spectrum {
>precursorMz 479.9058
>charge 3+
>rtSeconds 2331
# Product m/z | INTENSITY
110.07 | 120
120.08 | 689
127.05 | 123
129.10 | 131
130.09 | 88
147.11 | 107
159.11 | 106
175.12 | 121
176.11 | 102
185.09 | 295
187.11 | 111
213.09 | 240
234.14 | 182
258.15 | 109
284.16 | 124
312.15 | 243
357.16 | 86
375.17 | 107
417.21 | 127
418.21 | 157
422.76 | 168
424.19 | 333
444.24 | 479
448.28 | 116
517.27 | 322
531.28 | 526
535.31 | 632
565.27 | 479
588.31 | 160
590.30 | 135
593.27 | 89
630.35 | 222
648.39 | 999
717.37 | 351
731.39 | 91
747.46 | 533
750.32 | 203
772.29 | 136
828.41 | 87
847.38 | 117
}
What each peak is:
imm. F	120.08
y1-H2O	129.10
y1-NH3	130.09
y1	147.11
y2-H2O	258.15
int. VSP	284.16
b3-H2O	357.16
b3	375.17
y4	444.24
y5	531.28
b5	593.27
y6	630.35
y7	717.37
y8-NH3	828.41
Match: LSC[Propionamide]FAQSVSPAEK
How sure: 70%
Other contenders: something else, probability 30%
Neutral mass: 1436.696 Da

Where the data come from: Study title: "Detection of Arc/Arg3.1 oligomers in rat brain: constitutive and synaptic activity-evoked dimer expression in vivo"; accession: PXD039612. The biological material was derived from Rattus norvegicus. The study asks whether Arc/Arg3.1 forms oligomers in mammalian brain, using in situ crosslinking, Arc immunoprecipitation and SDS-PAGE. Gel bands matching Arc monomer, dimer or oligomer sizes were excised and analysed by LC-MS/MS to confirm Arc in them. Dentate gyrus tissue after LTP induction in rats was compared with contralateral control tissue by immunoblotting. The protease here was trypsin. Tandem mass spectra were obtained on Orbitrap Exploris 480 by means of HCD fragmentation.